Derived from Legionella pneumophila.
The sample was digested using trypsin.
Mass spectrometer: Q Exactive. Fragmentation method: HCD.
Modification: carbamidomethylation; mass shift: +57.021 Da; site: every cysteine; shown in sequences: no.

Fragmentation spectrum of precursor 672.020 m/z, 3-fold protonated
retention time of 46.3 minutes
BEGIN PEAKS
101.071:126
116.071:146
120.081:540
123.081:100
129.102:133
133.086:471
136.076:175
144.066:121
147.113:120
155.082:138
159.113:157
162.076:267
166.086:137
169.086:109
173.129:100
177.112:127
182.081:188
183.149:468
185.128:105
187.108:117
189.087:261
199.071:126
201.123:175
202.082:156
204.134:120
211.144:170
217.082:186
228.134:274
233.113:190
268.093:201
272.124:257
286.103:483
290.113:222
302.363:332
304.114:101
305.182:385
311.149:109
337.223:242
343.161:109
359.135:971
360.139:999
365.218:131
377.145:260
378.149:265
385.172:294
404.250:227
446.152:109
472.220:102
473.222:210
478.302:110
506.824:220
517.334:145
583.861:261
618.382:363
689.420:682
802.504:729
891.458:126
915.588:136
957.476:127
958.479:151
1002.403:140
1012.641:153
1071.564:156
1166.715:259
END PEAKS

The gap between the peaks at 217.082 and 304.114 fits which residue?
The step is 87.032; serine (S) has residue mass 87.032 and matches it.

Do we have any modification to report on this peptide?
None to report.

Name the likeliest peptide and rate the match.
DTSVNSDEPGPILATIVTGK
Chance of being right: 99%
Could also be: none close

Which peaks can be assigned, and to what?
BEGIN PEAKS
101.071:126 [n/a]
116.071:146 [n/a]
120.081:540 [n/a]
123.081:100 [n/a]
129.102:133 [y1-H2O]
133.086:471 [n/a]
136.076:175 [n/a]
144.066:121 [n/a]
147.113:120 [y1]
155.082:138 [n/a]
159.113:157 [n/a]
162.076:267 [n/a]
166.086:137 [n/a]
169.086:109 [n/a]
173.129:100 [n/a]
177.112:127 [n/a]
182.081:188 [n/a]
183.149:468 [n/a]
185.128:105 [n/a]
187.108:117 [y2-NH3]
189.087:261 [a2]
199.071:126 [b2-H2O]
201.123:175 [n/a]
202.082:156 [n/a]
204.134:120 [y2]
211.144:170 [n/a]
217.082:186 [b2]
228.134:274 [n/a]
233.113:190 [n/a]
268.093:201 [n/a]
272.124:257 [n/a]
286.103:483 [b3-H2O]
290.113:222 [n/a]
302.363:332 [n/a]
304.114:101 [b3]
305.182:385 [y3]
311.149:109 [n/a]
337.223:242 [n/a]
343.161:109 [n/a]
359.135:971 [n/a]
360.139:999 [n/a]
365.218:131 [int(PGPI)]
377.145:260 [n/a]
378.149:265 [n/a]
385.172:294 [b4-H2O]
404.250:227 [y4]
446.152:109 [int(NSDE)]
472.220:102 [n/a]
473.222:210 [n/a]
478.302:110 [int(PGPIL)]
506.824:220 [y10++]
517.334:145 [y5]
583.861:261 [y12++]
618.382:363 [y6]
689.420:682 [y7]
802.504:729 [y8]
891.458:126 [n/a]
915.588:136 [y9]
957.476:127 [n/a]
958.479:151 [n/a]
1002.403:140 [b10]
1012.641:153 [y10]
1071.564:156 [n/a]
1166.715:259 [y12]
END PEAKS

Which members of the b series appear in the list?
b2, b3 and b10.

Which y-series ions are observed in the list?
y1, y2, y3, y4, y5, y6, y7, y8, y9, y10 and y12.

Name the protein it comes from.
IcmE protein (icmE, O53087), residues 874 to 893 (not unique: other genes encoding it, 2).